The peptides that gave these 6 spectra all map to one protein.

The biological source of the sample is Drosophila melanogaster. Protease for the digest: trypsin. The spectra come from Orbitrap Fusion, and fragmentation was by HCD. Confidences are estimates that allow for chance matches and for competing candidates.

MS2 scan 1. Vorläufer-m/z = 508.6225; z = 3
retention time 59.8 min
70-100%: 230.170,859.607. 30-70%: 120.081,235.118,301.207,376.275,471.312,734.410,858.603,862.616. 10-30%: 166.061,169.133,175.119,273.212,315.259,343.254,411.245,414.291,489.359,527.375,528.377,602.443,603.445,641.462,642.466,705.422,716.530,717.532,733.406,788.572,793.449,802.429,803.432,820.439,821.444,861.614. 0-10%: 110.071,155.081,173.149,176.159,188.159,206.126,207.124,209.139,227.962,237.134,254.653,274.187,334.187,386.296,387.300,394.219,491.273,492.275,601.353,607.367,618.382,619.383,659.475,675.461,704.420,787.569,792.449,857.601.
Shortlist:
  [TMT6plex]-LQFDSPVPHVR, 99%
Fragment annotation: 110.071 -> immonium H, 120.081 -> immonium F, 175.119 -> y(1)+, 206.126 -> y(3)++, 230.170 -> tag ion, 254.653 -> y(4)++, 274.187 -> y(2)+, 315.259 -> a(1)+, 334.187 -> internal VPH, 343.254 -> b(1)+, 394.219 -> y(3)-NH3+, 411.245 -> y(3)+, 471.312 -> b(2)+, 491.273 -> y(4)-NH3+, 601.353 -> b(3)-NH3+, 607.367 -> y(5)+, 618.382 -> b(3)+, 704.420 -> y(6)+, 733.406 -> b(4)+, 792.449 -> a(5)+, 802.429 -> b(5)-H2O+, 820.439 -> b(5)+

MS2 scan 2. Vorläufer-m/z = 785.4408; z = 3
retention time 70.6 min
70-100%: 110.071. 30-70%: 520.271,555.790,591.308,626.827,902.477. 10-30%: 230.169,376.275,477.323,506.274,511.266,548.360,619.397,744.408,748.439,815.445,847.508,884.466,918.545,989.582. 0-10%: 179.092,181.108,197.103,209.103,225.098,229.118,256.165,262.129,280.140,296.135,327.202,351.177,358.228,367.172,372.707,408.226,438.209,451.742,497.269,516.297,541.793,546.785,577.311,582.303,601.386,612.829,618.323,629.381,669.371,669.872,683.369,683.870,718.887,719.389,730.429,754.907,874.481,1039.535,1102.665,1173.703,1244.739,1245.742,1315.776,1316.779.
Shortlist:
  [TMT6plex]-GAGTIDASHAAAIAAVEAATK[TMT6plex], 99%
Fragment annotation: 110.071 -> immonium H, 181.108 -> internal HA-CO, 197.103 -> internal SH-CO, 209.103 -> internal HA, 225.098 -> internal SH, 229.118 -> internal ID, 230.169 -> tag ion, 256.165 -> internal AAI, 280.140 -> internal HAA, 296.135 -> internal ASH, 327.202 -> internal AAAI, 351.177 -> internal HAAA, 358.228 -> b(2)+, 367.172 -> internal ASHA, 376.275 -> y(1)+, 477.323 -> y(2)+, 511.266 -> b(9)-H2O++, 516.297 -> b(4)+, 520.271 -> b(9)++, 546.785 -> b(10)-H2O++, 548.360 -> y(3)+, 555.790 -> b(10)++, 582.303 -> b(11)-H2O++, 591.308 -> b(11)++, 601.386 -> y(4)-H2O+, 619.397 -> y(4)+, 626.827 -> b(12)++, 629.381 -> b(5)+, 683.369 -> b(13)++, 683.870 -> b(13)++ isotope, 718.887 -> b(14)++, 719.389 -> b(14)++ isotope, 730.429 -> y(5)-H2O+, 744.408 -> b(6)+, 748.439 -> y(5)+, 815.445 -> b(7)+, 847.508 -> y(6)+, 874.481 -> a(8)+, 884.466 -> b(8)-H2O+, 902.477 -> b(8)+, 918.545 -> y(7)+, 989.582 -> y(8)+, 1039.535 -> b(9)+, 1102.665 -> y(9)+, 1173.703 -> y(10)+, 1244.739 -> y(11)+, 1245.742 -> y(11)+ isotope, 1315.776 -> y(12)+, 1316.779 -> y(12)+ isotope

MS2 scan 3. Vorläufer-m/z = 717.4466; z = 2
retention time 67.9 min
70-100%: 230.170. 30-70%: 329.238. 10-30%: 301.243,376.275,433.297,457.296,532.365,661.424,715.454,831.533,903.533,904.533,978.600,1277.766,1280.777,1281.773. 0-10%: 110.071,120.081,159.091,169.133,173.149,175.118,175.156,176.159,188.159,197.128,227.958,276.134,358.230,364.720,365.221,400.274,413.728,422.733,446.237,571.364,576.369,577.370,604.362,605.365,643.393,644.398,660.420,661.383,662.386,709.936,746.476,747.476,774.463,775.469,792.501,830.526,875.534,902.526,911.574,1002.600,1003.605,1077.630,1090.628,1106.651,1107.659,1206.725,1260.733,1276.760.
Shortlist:
  [TMT6plex]-VQFGLQVGK[TMT6plex], 99%
Fragment annotation: 120.081 -> immonium F, 230.170 -> tag ion, 301.243 -> a(1)+, 329.238 -> b(1)+, 376.275 -> y(1)+, 433.297 -> y(2)+, 446.237 -> internal QFGL, 457.296 -> b(2)+, 532.365 -> y(3)+, 576.369 -> a(3)+, 604.362 -> b(3)+, 643.393 -> y(4)-NH3+, 660.420 -> y(4)+, 661.383 -> b(4)+, 746.476 -> a(5)+, 774.463 -> b(5)+, 830.526 -> y(6)+, 902.526 -> b(6)+

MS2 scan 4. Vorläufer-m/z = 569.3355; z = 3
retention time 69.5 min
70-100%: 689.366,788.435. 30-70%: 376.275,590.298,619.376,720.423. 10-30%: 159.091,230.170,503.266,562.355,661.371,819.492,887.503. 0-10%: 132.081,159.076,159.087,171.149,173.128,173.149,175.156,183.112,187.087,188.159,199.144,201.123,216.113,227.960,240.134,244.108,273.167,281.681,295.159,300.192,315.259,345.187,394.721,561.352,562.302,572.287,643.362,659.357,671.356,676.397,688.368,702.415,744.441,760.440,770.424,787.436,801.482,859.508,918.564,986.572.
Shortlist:
  [TMT6plex]-TGDSVVVVTGWK[TMT6plex], 99%
Fragment annotation: 159.076 -> internal TG, 159.091 -> immonium W, 171.149 -> internal VV-CO, 173.128 -> internal VT-CO, 183.112 -> internal VT-H2O, 199.144 -> internal VV, 201.123 -> internal VT, 216.113 -> internal GW-CO, 230.170 -> tag ion, 244.108 -> internal GW, 273.167 -> y(2)-NH3++, 281.681 -> y(2)++, 300.192 -> internal VVT, 376.275 -> y(1)+, 503.266 -> b(3)+, 562.302 -> a(4)+, 562.355 -> y(2)+, 572.287 -> b(4)-H2O+, 590.298 -> b(4)+, 619.376 -> y(3)+, 661.371 -> a(5)+, 671.356 -> b(5)-H2O+, 689.366 -> b(5)+, 702.415 -> y(4)-H2O+, 720.423 -> y(4)+, 760.440 -> a(6)+, 770.424 -> b(6)-H2O+, 788.435 -> b(6)+, 801.482 -> y(5)-H2O+, 819.492 -> y(5)+, 859.508 -> a(7)+, 887.503 -> b(7)+, 918.564 -> y(6)+, 986.572 -> b(8)+

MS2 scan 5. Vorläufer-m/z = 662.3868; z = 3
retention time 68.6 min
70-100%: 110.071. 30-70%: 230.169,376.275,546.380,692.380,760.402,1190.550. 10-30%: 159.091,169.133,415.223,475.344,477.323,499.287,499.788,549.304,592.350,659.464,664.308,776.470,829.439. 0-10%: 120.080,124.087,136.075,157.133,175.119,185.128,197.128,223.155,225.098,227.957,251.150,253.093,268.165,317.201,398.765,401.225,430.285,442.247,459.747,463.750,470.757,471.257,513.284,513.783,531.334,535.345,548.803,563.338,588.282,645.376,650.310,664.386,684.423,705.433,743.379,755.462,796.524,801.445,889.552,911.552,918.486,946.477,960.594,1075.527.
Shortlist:
  [TMT6plex]-LGYEHPVAIALDTK[TMT6plex], 99%
Fragment annotation: 110.071 -> immonium H, 136.075 -> immonium Y, 157.133 -> internal AI-CO, 169.133 -> internal PV-CO, 185.128 -> internal AI, 197.128 -> internal PV, 230.169 -> tag ion, 268.165 -> internal PVA, 376.275 -> y(1)+, 415.223 -> b(5)++, 463.750 -> b(6)++, 477.323 -> y(2)+, 513.284 -> b(7)++, 535.345 -> a(3)+, 548.803 -> b(8)++, 563.338 -> b(3)+, 592.350 -> y(3)+, 664.386 -> a(4)+, 692.380 -> b(4)+, 705.433 -> y(4)+, 776.470 -> y(5)+, 801.445 -> a(5)+, 829.439 -> b(5)+, 889.552 -> y(6)+, 960.594 -> y(7)+

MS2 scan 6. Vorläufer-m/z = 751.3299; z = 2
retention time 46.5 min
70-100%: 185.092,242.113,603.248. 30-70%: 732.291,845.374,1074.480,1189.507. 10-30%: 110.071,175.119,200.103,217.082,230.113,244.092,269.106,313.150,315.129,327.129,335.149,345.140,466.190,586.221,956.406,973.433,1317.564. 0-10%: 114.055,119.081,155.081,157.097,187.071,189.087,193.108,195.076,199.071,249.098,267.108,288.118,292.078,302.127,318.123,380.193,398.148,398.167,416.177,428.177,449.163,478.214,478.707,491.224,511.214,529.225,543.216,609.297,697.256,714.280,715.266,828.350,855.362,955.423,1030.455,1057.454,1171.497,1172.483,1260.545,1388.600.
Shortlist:
  [Acetyl]-AAGADTQLEHMC[Carbamidomethyl]R, 99%
Fragment annotation: 110.071 -> immonium H, 114.055 -> b(1)+, 157.097 -> a(2)+, 175.119 -> y(1)+, 185.092 -> b(2)+, 187.071 -> internal AD, 189.087 -> internal DT-CO, 199.071 -> internal DT-H2O, 200.103 -> internal AGA, 217.082 -> internal DT, 230.113 -> internal TQ, 242.113 -> b(3)+, 244.092 -> internal GAD, 249.098 -> internal EH-H2O, 267.108 -> internal EH, 269.106 -> internal HM, 288.118 -> internal ADT, 292.078 -> internal MC[Carbamidomethyl], 313.150 -> b(4)+, 315.129 -> internal AGAD, 318.123 -> y(2)-NH3+, 327.129 -> internal DTQ-H2O, 335.149 -> y(2)+, 345.140 -> internal DTQ, 380.193 -> internal LEH, 398.148 -> internal EHM, 416.177 -> internal ADTQ, 428.177 -> b(5)+, 449.163 -> y(3)-NH3+, 466.190 -> y(3)+, 478.214 -> y(7)-H2O++, 478.707 -> y(7)-NH3++, 511.214 -> b(6)-H2O+, 529.225 -> b(6)+, 586.221 -> y(4)-NH3+, 603.248 -> y(4)+, 714.280 -> y(5)-H2O+, 715.266 -> y(5)-NH3+, 732.291 -> y(5)+, 828.350 -> y(6)-NH3+, 845.374 -> y(6)+, 955.423 -> y(7)-H2O+, 956.406 -> y(7)-NH3+, 973.433 -> y(7)+, 1057.454 -> y(8)-NH3+, 1074.480 -> y(8)+, 1171.497 -> y(9)-H2O+, 1172.483 -> y(9)-NH3+, 1189.507 -> y(9)+, 1260.545 -> y(10)+, 1317.564 -> y(11)+, 1388.600 -> y(12)+

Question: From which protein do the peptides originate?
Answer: Pyruvate kinase (Pyk, O62619).

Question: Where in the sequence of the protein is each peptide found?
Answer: AAGADTQLEHMCR (23-35), LQFDSPVPHVR (36-46), LGYEHPVAIALDTK (105-118), GAGTIDASHAAAIAAVEAATK (404-424), VQFGLQVGK (492-500), TGDSVVVVTGWK (507-518).

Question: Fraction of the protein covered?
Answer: The covered part amounts to 80 of 533 residues (15%).